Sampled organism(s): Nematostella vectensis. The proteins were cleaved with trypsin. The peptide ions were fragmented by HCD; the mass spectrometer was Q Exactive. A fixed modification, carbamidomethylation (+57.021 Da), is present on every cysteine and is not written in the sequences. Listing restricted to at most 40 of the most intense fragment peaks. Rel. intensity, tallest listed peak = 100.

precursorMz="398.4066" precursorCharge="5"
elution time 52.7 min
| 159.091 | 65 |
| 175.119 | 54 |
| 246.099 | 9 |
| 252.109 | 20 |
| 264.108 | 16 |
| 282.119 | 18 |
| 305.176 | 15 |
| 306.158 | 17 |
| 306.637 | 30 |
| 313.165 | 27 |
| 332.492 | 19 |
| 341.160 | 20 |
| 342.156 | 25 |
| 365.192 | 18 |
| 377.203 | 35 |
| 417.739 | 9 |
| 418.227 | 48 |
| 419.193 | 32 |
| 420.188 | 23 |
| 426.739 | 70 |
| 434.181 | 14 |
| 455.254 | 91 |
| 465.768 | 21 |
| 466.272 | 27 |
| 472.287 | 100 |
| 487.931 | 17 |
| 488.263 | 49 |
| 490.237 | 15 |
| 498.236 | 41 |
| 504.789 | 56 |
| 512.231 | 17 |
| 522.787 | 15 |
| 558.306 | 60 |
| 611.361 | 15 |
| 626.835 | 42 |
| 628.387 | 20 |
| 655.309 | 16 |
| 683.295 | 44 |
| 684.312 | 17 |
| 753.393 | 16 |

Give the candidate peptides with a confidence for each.
RCGTHAPGWIVGSHPSLR
Probability: 99%

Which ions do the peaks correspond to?
472.29 (y4) | 426.74 (y8(2+)) | 159.09 (imm(W)) | 175.12 (y1) | 418.23 (y8-NH3(2+)) | 683.30 (b6) | 377.20 (y7(2+)) | 419.19 (b8(2+)) | 306.64 (b5(2+)) | 342.16 (b6(2+)) | 341.16 (int PGW) | 282.12 (int GSH) | 306.16 (int HAP) | 512.23 (b9(2+)) | 655.31 (a6) | 264.11 (int GSH-H2O) | 753.39 (y7) | 305.18 (y5(2+))

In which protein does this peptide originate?
UMOD/GP2/OIT3-like D8C domain-containing protein (NEMVEDRAFT_v1g200034, A7RP96), residues 233 to 250 (other genes whose proteins hold it: 4).

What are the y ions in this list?
y1, y4, y5, y7 and y8.

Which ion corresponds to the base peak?
m/z 472.287 corresponds to y4, i.e. the last 4 residues (PSLR), charge 1+.

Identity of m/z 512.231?
The peak at m/z 512.231 belongs to b9(2+), i.e. the first 9 residues (RCGTHAPGW), charge 2+.